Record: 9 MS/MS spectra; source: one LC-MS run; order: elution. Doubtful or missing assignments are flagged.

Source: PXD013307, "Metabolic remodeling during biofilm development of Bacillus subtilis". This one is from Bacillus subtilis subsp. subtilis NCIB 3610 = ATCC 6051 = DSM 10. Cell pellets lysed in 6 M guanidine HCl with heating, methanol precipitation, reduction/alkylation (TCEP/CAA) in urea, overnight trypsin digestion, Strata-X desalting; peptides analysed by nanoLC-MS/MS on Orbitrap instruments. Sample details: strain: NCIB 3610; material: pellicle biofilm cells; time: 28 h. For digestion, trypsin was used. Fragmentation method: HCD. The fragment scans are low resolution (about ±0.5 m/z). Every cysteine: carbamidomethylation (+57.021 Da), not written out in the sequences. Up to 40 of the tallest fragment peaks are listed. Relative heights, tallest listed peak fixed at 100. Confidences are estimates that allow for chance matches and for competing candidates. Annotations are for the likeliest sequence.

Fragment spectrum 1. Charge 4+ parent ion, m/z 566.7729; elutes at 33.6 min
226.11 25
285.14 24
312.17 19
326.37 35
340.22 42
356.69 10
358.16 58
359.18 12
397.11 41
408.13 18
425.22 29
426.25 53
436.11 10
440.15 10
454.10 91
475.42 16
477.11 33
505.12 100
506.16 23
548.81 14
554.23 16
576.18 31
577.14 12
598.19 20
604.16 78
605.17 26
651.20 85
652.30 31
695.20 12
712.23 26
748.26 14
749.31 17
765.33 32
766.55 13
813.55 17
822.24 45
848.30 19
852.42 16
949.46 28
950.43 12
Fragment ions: 312.17 = y2+ | 326.37 = y5++ | 358.16 = b3+ | 359.18 = b3+ 13C | 408.13 = y3-NH3+ | 425.22 = y3+ | 475.42 = y8++ | 505.12 = b4+ | 506.16 = b4+ 13C | 554.23 = y4+ | 604.16 = b5+ | 605.17 = b5+ 13C | 651.20 = y5+ | 652.30 = y5+ 13C | 748.26 = y6-NH3+ | 765.33 = y6+ | 852.42 = y7+ | 949.46 = y8+ | 950.43 = y8+ 13C
Best hit: HGYFVPQQFN[Ammonia-loss]NPSNPEIHR (less likely, 25%); or HGYFVPQQFNN[Ammonia-loss]PSNPEIHR (less likely, 25%); or HGYFVPQ[Ammonia-loss]QFNNPSNPEIHR (less likely, 10%); or HGYFVPQQ[Ammonia-loss]FNNPSNPEIHR (less likely, 10%); or something else (less likely, 30%)
Neutral mass: 2263.062 Da

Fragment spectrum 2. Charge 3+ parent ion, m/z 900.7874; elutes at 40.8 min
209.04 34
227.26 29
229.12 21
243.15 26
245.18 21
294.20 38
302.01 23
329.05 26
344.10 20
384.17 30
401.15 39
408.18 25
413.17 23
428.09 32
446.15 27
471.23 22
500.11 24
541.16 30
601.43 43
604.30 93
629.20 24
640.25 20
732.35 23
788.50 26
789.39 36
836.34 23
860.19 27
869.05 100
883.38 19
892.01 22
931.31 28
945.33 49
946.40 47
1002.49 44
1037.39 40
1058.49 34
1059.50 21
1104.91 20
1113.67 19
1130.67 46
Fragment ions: nothing assigned
Best hit: none found
Neutral mass: 2699.340 Da

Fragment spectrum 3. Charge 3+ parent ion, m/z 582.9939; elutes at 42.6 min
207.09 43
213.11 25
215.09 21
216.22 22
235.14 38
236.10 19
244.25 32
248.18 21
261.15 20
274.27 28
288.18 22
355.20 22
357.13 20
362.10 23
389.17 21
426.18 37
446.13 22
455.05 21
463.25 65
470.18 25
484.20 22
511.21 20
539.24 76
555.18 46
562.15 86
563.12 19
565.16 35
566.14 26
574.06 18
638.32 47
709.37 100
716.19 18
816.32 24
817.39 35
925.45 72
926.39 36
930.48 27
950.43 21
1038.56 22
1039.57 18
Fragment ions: 248.18 = y2+ | 355.20 = y6++ | 362.10 = y3+ | 426.18 = b3+ | 446.13 = y4-NH3+ | 463.25 = y4+ or b8++ | 539.24 = b4+ | 555.18 = y10++ | 562.15 = y5+ | 563.12 = y5+ 13C | 638.32 = b5+ | 709.37 = y6+ | 925.45 = b8+ | 926.39 = b8+ 13C | 1038.56 = b9+ | 1039.57 = b9+ 13C
Best hit: K[Butyryl]VQLVGDDLFVTNTK (highly likely, 85%); or something else (less likely, 15%)
PTMs: butyrylation on K1 | Share of listed intensity explained: 54% | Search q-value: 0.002 | Protein's organism: Bacillus subtilis | Neutral mass: 1745.960 Da | Order not fixed by the main ion series: K1-Q3, G6-D8, V11-T12, T14-K15

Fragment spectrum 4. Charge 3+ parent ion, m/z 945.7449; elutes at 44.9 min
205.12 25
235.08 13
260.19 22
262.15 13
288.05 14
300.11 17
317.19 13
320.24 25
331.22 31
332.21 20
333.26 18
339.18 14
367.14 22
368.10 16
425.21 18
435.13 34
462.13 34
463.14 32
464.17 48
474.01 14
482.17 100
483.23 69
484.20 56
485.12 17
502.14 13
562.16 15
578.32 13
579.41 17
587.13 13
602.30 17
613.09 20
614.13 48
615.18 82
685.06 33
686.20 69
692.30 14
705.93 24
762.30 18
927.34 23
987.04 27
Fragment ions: 205.12 = b2+ | 262.15 = y2+ | 320.24 = b3+ | 339.18 = b6++ | 425.21 = y3+ | 435.13 = b4+ | 474.01 = y8++ | 562.16 = y4+ | 705.93 = y12++ | 762.30 = y6+ | 987.04 = y18++
Best hit: GFDDIEWGDDFGAPHETAIAEHYDK (highly likely, 90%)
PTMs: none | Share of listed intensity explained: 20% | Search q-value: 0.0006 | Protein's organism: Bacillus subtilis | Neutral mass: 2834.213 Da | Order not fixed by the main ion series: G1-F2, I5-E6, G8-A13, P14-T17, A18-I19, A20-E21, D24-K25

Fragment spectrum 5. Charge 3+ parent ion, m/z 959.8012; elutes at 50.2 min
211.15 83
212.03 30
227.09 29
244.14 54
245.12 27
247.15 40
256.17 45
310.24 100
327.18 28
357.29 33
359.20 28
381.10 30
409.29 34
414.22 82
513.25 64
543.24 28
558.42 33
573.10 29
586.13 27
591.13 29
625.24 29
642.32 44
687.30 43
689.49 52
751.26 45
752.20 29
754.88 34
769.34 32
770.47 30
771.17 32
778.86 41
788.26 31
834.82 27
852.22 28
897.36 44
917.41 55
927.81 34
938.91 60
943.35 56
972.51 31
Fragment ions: 256.17 = b2+ | 625.24 = b11++ | 689.49 = b12++ | 751.26 = y7+ | 771.17 = b13++ | 852.22 = y8+ | 938.91 = y16++
Best hit: RVPGANYQDTFQYLAYHTPFGGM[Oxidation]VK picked at isotope +1 (about even, 55%); or something else (about even, 45%)
Neutral mass: 2876.382 Da (M+1 peak)

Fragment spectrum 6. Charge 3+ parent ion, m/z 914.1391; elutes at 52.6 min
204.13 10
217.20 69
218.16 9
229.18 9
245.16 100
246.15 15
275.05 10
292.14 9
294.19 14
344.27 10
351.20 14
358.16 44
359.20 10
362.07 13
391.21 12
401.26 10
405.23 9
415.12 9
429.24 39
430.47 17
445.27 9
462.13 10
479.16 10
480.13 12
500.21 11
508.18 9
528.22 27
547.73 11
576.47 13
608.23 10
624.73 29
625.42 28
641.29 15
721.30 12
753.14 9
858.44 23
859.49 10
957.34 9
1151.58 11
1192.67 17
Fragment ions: 204.13 = y2+ | 217.20 = a2+ | 245.16 = b2+ | 351.20 = y3+ | 358.16 = b3+ | 359.20 = b3+ 13C | 401.26 = a4+ | 429.24 = b4+ | 462.13 = y4-H2O+ | 479.16 = y8++ | 480.13 = y4+ | 528.22 = b5+ | 547.73 = y9++ | 576.47 = y10++ | 608.23 = y5+ | 624.73 = y11++ | 721.30 = y6+ | 858.44 = y7+ | 859.49 = y7+ 13C | 1151.58 = y10+
Best hit: PFIAVCNSYIDIVPGHVHLQEFGK (almost certain, 99%)
PTMs: only the fixed ones | Share of listed intensity explained: 66% | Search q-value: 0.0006 | Protein's organism: Bacillus subtilis | Neutral mass: 2739.395 Da | Order not fixed by the main ion series: P1-F2, C6-V13, G23-K24

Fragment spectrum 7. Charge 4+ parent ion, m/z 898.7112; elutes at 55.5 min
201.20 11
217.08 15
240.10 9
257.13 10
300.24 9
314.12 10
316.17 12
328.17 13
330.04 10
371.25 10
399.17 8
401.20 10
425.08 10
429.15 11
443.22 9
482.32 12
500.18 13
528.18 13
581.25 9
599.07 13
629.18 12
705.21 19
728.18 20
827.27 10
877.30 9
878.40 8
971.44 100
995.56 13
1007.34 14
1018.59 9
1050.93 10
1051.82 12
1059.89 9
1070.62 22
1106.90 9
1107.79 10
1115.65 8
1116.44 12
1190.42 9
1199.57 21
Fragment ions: nothing assigned
Best hit: no confident match
Neutral mass: 3590.816 Da

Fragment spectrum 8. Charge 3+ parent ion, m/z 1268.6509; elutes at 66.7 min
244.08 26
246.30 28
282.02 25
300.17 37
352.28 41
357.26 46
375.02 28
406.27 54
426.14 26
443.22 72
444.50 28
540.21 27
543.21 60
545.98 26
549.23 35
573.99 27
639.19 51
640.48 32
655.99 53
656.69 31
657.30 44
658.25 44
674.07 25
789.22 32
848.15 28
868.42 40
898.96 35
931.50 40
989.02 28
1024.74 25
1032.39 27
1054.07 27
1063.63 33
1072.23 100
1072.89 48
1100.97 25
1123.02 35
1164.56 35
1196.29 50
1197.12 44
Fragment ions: 244.08 = b2+ | 406.27 = y4+ | 543.21 = y5+ | 573.99 = b5+ or b10-H2O++ | 868.42 = y8+ | 931.50 = y17++ | 1032.39 = b9-H2O+ | 1072.23 = y20++ | 1123.02 = y21++ | 1164.56 = b10+ | 1196.29 = y22++
Best hit: ENGCLTFLDNTFM[Oxidation]TPALQRPLDLGVDIVLHSATK picked at isotope +1 (highly likely, 90%)
PTMs: oxidation on M13 | Share of listed intensity explained: 32% | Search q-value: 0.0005 | Protein's organism: Bacillus subtilis | Neutral mass: 3802.931 Da (M+1 peak) | Order not fixed by the main ion series: E1-N2, G3-N10, T11-F12, P15-L17, Q18-D26, I27-L29, S31-K34

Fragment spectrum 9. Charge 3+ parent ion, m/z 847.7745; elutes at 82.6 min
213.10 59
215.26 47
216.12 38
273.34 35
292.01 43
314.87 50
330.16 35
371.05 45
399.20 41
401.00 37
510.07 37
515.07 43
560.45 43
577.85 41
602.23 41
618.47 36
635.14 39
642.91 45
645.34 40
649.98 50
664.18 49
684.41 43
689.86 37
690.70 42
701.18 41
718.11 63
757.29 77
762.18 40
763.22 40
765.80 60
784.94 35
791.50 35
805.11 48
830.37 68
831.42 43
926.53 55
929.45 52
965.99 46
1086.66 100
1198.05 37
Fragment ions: nothing assigned
Best hit: unidentified
Neutral mass: 2540.302 Da